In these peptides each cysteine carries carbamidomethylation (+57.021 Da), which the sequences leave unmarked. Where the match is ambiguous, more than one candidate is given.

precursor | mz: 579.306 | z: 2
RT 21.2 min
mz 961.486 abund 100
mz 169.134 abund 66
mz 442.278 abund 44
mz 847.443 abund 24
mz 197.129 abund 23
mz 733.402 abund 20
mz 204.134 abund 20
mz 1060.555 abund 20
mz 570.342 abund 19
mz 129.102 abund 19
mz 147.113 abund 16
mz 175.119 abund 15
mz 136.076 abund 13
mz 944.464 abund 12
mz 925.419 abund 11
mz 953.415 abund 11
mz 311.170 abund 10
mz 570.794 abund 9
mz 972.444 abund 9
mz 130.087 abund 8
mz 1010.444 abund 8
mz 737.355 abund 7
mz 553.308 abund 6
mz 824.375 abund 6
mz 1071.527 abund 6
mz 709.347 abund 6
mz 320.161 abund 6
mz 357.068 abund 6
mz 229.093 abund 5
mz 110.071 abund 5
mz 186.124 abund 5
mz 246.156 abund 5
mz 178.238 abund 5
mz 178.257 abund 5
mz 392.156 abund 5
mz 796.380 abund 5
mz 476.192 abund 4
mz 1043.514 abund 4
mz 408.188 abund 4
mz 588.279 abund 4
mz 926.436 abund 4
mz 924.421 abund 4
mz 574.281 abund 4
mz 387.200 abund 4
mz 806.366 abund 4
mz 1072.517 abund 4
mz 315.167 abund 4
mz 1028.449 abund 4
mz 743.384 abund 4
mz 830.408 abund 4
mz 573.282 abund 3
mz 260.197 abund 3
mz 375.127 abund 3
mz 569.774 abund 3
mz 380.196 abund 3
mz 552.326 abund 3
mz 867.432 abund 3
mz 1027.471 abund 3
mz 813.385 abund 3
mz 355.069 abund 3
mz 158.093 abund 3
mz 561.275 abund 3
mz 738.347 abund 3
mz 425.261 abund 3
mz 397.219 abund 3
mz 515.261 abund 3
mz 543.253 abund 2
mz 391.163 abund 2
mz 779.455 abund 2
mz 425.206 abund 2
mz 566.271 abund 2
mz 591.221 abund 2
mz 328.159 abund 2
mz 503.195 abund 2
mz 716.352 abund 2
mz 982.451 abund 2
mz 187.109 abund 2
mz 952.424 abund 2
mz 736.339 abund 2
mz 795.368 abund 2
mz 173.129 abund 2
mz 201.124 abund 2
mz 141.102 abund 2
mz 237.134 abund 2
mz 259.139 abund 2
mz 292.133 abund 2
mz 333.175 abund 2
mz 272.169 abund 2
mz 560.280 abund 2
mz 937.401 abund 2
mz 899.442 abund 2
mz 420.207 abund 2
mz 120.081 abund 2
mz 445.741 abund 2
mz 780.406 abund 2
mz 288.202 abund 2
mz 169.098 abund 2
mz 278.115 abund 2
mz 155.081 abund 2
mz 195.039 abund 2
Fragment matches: 961.486 = y(8); 169.134 = a(2); 442.278 = y(4); 847.443 = y(7); 197.129 = b(2); 733.402 = y(6); 1060.555 = y(9); 570.342 = y(5); 175.119 = y(1); 136.076 = Imm-Y; 944.464 = y(8)-NH3; 311.170 = b(3); 570.794 = prec-NH3^2; 553.308 = y(5)-NH3; 229.093 = internal NN; 246.156 = y(2); 392.156 = internal NNY; 408.188 = b(4)-NH3; 588.279 = b(5); 830.408 = y(7)-NH3; 813.385 = b(7); 158.093 = y(1)-NH3; 328.159 = internal VNN; 560.280 = a(5); 278.115 = internal NY
Call: PVNNYQPVAR
Conf.: 99%
Other contenders: none found
Molecular formula: C51H80N16O15 | Calculated monoisotopic mass: 1156.5989 Da | Explained intensity: 58% | Bonds covered: 9 of 9 | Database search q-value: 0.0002 | From protein: Arsenical-resistance protein (Moth_2208, Q2RGE2) | Protein positions: 3-12 | Organism: Moorella thermoacetica | Neutral mass: 1156.597 Da | Specificity: one end was not made by the enzyme

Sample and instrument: The specimen is from Moorella thermoacetica ATCC 39073. Sample details: strain: ATCC 39073. Protein digestion was performed with trypsin. How were the spectra acquired? On Orbitrap Fusion Lumos, using HCD.